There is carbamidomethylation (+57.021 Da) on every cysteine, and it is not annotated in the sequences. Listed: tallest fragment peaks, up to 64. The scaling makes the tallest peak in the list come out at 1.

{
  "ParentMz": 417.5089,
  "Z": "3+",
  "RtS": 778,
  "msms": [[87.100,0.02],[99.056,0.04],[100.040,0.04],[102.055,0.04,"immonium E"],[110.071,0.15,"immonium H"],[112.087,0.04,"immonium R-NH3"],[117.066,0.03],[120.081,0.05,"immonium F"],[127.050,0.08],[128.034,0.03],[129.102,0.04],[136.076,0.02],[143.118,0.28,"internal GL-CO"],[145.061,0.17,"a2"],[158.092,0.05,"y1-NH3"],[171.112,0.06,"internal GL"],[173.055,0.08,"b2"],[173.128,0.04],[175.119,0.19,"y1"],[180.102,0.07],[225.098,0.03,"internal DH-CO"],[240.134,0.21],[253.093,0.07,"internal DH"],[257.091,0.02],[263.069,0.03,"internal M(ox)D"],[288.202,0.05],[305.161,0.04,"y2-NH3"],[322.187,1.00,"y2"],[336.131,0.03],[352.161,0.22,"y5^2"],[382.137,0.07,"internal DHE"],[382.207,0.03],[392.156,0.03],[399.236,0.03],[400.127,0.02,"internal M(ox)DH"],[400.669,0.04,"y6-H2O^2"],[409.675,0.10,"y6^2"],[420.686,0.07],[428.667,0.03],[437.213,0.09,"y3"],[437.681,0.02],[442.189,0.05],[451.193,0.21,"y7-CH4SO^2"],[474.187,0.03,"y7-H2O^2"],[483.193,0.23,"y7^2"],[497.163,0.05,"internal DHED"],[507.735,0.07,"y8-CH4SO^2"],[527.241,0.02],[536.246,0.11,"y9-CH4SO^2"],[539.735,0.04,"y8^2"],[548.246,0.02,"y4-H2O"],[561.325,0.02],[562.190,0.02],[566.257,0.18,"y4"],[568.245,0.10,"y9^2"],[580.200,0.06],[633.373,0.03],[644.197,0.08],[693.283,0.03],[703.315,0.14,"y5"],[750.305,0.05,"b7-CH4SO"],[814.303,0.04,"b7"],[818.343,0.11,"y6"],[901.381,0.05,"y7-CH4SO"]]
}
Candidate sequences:
- N(deam)GLM(ox)DHEDFR [firm]
Formula: C51H75N15O20S; Theoretical neutral mass: 1249.5034 Da; Bonds covered: 9 of 9

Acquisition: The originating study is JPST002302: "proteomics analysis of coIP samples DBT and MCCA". Sampled organism(s): Mus musculus. Sample details: treatment: IgG control pull-down. The digestion used trypsin. The peptide ions were fragmented by HCD; the mass spectrometer was Q Exactive.